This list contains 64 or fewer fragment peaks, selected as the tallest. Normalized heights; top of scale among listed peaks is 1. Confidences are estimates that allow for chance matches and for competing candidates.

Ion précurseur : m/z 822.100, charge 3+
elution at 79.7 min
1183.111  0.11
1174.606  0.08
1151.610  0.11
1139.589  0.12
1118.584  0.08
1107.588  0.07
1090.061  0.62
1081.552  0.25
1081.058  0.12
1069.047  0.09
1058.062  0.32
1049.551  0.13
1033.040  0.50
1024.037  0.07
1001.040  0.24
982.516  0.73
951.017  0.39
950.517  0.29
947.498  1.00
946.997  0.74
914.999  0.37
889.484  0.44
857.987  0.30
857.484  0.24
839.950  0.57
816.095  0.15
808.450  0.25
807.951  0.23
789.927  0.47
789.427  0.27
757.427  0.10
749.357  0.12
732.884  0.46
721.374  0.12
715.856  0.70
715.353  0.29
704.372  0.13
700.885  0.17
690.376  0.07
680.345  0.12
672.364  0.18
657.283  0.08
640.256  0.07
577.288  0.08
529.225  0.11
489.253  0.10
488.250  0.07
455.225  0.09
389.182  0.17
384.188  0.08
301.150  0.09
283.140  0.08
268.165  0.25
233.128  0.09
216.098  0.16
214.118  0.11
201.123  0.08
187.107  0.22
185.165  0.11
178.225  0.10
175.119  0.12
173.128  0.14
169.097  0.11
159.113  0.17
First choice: VSVNTAN(deam)VTLGPQLM(ox)EVTVYRR (moderate, 70%) / VSVNTAN(deam)VTLGP(ox)QLMEVTVYRR (very low, 25%)
Too few site-determining ions to place the modification firmly.
Organism: Homo sapiens
Neutral mass: 2463.278 Da
Matched peaks, taking the likeliest candidate:
1183.111  0.11 y21(2+)
1174.606  0.08 y21-NH3(2+)
1151.610  0.11 ?
1139.589  0.12 y20(2+)
1118.584  0.08 ?
1107.588  0.07 ?
1090.061  0.62 y19(2+)
1081.552  0.25 y19-NH3(2+)
1081.058  0.12 y19-H2O(2+)
1069.047  0.09 ?
1058.062  0.32 y19-CH4SO(2+)
1049.551  0.13 ?
1033.040  0.50 y18(2+)
1024.037  0.07 y18-H2O(2+)
1001.040  0.24 y18-CH4SO(2+)
982.516  0.73 y17(2+)
951.017  0.39 y17-CH4SO(2+)+i
950.517  0.29 y17-CH4SO(2+)
947.498  1.00 y16(2+)+i
946.997  0.74 y16(2+)
914.999  0.37 y16-CH4SO(2+)
889.484  0.44 y15(2+)
857.987  0.30 y15-CH4SO(2+)+i
857.484  0.24 y15-CH4SO(2+)
839.950  0.57 y14(2+)
816.095  0.15 precursor-H2O(3+)
808.450  0.25 y14-CH4SO(2+)+i
807.951  0.23 y14-CH4SO(2+)
789.927  0.47 y13(2+)+i
789.427  0.27 y13(2+)
757.427  0.10 y13-CH4SO(2+)
749.357  0.12 ?
732.884  0.46 y12(2+)
721.374  0.12 ?
715.856  0.70 ?
715.353  0.29 ?
704.372  0.13 y11(2+)
700.885  0.17 y12-CH4SO(2+)
690.376  0.07 ?
680.345  0.12 ?
672.364  0.18 ?
657.283  0.08 ?
640.256  0.07 ?
577.288  0.08 ?
529.225  0.11 ?
489.253  0.10 ?
488.250  0.07 ?
455.225  0.09 ?
389.182  0.17 internal QLM(ox)
384.188  0.08 ?
301.150  0.09 internal SVN
283.140  0.08 internal GPQ
268.165  0.25 b3-H2O
233.128  0.09 ?
216.098  0.16 internal NT
214.118  0.11 internal VN
201.123  0.08 internal VT
187.107  0.22 b2
185.165  0.11 ?
178.225  0.10 ?
175.119  0.12 y1
173.128  0.14 internal VT-CO
169.097  0.11 b2-H2O
159.113  0.17 a2

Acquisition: Organism of origin: Homo sapiens. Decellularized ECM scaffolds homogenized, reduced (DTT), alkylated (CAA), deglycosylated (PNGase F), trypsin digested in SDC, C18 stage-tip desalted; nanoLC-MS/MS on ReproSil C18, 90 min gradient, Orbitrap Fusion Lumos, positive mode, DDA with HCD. Proteins were subjected to digestion with trypsin. Spectra were recorded on Orbitrap Fusion Lumos using HCD fragmentation.